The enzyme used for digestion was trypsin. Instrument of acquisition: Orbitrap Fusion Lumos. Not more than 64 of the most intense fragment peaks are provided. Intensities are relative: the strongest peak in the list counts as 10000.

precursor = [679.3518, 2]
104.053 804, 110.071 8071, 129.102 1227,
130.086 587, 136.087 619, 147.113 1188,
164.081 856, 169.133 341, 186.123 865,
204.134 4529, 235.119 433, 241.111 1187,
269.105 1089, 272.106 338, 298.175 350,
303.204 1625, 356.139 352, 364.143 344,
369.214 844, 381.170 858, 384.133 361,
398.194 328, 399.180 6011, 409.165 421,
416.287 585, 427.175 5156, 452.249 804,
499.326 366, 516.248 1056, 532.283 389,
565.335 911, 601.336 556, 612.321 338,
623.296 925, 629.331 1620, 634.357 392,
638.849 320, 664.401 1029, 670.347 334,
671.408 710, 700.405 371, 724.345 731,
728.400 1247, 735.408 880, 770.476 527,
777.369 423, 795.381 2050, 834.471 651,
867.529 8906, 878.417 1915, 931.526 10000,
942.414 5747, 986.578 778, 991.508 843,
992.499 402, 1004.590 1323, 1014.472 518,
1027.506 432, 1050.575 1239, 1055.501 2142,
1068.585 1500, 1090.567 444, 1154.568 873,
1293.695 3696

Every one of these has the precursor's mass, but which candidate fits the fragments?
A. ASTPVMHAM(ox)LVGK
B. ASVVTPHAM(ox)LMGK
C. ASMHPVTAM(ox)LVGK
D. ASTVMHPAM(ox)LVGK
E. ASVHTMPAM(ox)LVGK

(C)

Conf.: 99%
Interpreted peaks:
ion	m/z
y9	931.53
y9-CH4SO	867.53
immonium H	110.07
a4	399.18
b9	942.41
b4	427.18
y2	204.13
b10	1055.50
b8	795.38
b9-CH4SO	878.42
y3	303.20
int. PVTAM(ox)L	629.33
y10	1068.59
y10-CH4SO	1004.59
y10-H2O	1050.58
y1-H2O	129.10
y1	147.11
int. MH-CO	241.11
int. MH	269.11
int. PVTAM(ox)	516.25
b6	623.30
y7	735.41
b11	1154.57
y2-H2O	186.12
int. PVTA	369.21
b10-CH4SO	991.51
immonium M	104.05
b7	724.35
y7-CH4SO	671.41
y8	834.47
y1-NH3	130.09
y4	416.29
y8-CH4SO	770.48
b11-CH4SO	1090.57
int. HP	235.12
a10	1027.51
b8-H2O	777.37
b4-H2O	409.17
y6	634.36
y5-CH4SO	499.33
int. SMH	356.14
int. PVT	298.18
b3-H2O	272.11
precursor-H2O++	670.35
b8++	398.19